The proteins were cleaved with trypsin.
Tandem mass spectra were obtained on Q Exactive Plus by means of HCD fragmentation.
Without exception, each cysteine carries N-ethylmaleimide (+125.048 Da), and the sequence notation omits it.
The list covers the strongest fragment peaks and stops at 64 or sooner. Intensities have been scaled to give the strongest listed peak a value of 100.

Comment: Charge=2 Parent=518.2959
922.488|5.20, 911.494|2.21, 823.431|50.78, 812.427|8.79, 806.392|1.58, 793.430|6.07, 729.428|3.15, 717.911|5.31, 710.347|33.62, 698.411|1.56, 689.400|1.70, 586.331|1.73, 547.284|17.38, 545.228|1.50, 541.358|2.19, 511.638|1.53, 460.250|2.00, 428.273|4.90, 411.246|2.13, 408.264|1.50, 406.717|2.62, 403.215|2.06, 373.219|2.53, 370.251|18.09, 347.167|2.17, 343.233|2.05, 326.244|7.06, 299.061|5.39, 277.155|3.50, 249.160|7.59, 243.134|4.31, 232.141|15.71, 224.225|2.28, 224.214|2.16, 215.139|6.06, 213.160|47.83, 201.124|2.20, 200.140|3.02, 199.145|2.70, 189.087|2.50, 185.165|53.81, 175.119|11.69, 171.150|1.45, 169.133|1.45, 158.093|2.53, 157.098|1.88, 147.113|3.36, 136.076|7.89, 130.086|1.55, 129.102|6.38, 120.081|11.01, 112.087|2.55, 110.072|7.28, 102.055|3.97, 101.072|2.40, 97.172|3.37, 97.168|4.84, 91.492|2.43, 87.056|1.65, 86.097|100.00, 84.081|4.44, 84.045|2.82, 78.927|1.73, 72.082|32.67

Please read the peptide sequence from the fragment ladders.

Precursor neutral mass is 1034.577 Da (m/z 518.2959, charge state 2+).

y series, C-terminal end first, starting from the mass of water plus a proton (19.018):
y1 175.119: +156.101 = R
y2 232.141: +57.022 = G
y3 347.167: +115.026 = D
y4 460.250: +113.083 = L/I
y5 547.284: +87.034 = S
y6 710.347: +163.063 = Y
y7 823.431: +113.084 = L/I
The gap from the last y ion to the whole peptide (MH+) is 212.15, which corresponds to a gap that fits L/I + V (order open)

b fragments, read from the N-terminus, starting with one proton (1.007):
b2 213.160: +212.153 = a gap that fits L/I + V (order open)
b3 326.244: +113.084 = L/I

Result: [212.153]LYSLDGR, incomplete where a mass is shown. L stands for leucine or isoleucine, which have the same mass.

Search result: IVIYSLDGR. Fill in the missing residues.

212.153 Da is IV, whose residues add up to 212.152.
Peptide mass: 1034.576 Da (calculated).

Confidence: very strong, 99%
Annotation: 175.119 is y1, 232.141 is y2, 347.167 is y3, 460.250 is y4, 547.284 is y5, 710.347 is y6, 823.431 is y7, 213.160 is b2, 326.244 is b3, 158.093 is y1-NH3, 403.215 is y7-H2O^2, 185.165 is a2, 201.124 is int. SL, 249.160 is int. IY-CO, 277.155 is int. IY, 72.082 is Imm-V, 86.097 is Imm-L/I, 112.087 is Imm-R-NH3, 136.076 is Imm-Y